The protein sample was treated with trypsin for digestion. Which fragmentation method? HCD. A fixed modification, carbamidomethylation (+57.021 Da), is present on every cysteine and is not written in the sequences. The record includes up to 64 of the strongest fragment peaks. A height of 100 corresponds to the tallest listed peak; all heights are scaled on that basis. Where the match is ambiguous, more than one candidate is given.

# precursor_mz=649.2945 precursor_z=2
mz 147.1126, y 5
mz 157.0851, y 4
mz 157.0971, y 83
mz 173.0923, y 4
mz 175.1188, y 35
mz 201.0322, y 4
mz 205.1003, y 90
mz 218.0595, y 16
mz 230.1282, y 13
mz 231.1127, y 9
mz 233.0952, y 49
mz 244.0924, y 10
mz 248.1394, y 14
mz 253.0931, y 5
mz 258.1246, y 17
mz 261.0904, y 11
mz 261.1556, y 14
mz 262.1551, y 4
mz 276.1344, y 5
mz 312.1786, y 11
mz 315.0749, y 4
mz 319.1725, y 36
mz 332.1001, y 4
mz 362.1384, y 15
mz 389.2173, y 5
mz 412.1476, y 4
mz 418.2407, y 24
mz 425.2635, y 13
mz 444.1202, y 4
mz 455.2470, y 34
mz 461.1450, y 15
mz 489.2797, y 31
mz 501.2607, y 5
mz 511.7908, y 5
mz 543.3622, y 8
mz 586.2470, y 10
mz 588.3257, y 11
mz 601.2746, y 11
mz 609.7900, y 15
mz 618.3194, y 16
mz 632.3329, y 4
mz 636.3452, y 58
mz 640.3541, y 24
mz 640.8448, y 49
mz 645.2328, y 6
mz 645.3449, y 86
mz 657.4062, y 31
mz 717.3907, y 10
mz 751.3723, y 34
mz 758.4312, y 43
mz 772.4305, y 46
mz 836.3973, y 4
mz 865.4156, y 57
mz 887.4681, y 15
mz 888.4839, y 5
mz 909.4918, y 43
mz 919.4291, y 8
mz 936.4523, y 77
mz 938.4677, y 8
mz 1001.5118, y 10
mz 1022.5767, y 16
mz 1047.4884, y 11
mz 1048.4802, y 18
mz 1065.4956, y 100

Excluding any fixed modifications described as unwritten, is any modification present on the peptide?
Modifications to report: none.

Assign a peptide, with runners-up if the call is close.
TMEANDFAVGSR
Conf.: almost certain
Alternative assignments: none

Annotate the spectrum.
y1+	175.1188
y3+	319.1725
y4+	418.2407
y5+	489.2797
y6+	636.3452
y7+	751.3723
y8+	865.4156
y9+	936.4523
y10+	1065.4956
b2+	233.0952
b3+	362.1384
y9-NH3+	919.4291
y10-H2O+	1047.4884
a2+	205.1003
internal-VG	157.0971
internal-ME	261.0904

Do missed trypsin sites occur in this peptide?
No missed sites.

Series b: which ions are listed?
b2 and b3.

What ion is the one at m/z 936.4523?
mz=936.4523; ion=y9+; description=the last 9 residues (ANDFAVGSR), charge 1+

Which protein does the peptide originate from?
Dolichyl-phosphate beta-D-mannosyltransferase (B9G79_11055, A0A1Z3N9E8, Bdellovibrio bacteriovorus), residues 107 to 118.